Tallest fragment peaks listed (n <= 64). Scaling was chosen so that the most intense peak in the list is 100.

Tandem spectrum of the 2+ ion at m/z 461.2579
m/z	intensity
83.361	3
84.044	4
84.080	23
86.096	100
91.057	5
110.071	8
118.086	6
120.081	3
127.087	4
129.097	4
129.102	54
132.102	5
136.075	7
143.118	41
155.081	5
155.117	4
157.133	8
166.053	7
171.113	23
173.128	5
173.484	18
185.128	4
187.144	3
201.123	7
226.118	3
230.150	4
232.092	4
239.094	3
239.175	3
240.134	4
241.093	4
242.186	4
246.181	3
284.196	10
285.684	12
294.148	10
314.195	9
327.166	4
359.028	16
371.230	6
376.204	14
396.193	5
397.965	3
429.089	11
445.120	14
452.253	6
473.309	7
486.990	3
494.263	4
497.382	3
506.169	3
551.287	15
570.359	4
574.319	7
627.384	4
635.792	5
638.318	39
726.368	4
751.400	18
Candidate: GLLSGSIKM(+15.99) (confidence 0.99)
Modifications: oxidation on M9
Share of listed intensity explained: 56%
Bonds covered: 6 of 8
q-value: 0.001
Protein's organism: Homo sapiens
Precursor neutral mass: 920.501 Da
Stretches of unproven order: G1-L2, S6-I7
Labelled peaks:
  86.096 L/I immonium
  143.118 a2
  638.318 y6
  84.080 K-NH3 immonium
  171.113 b2
  751.400 y7
  551.287 y5
  376.204 y7 2+
  284.196 b3
  294.148 y2
  166.053 y1
  574.319 y6-CH4SO
  201.123 int LS
  452.253 precursor-H2O 2+
  371.230 b4
  173.128 int LS-CO
  242.186 int IK
  230.150 y2-CH4SO
  232.092 int SGS
  494.263 y4

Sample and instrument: The sample comes from Homo sapiens. Prep note: protease digestion skipped. Tandem mass spectra were obtained on Orbitrap Fusion by means of HCD fragmentation.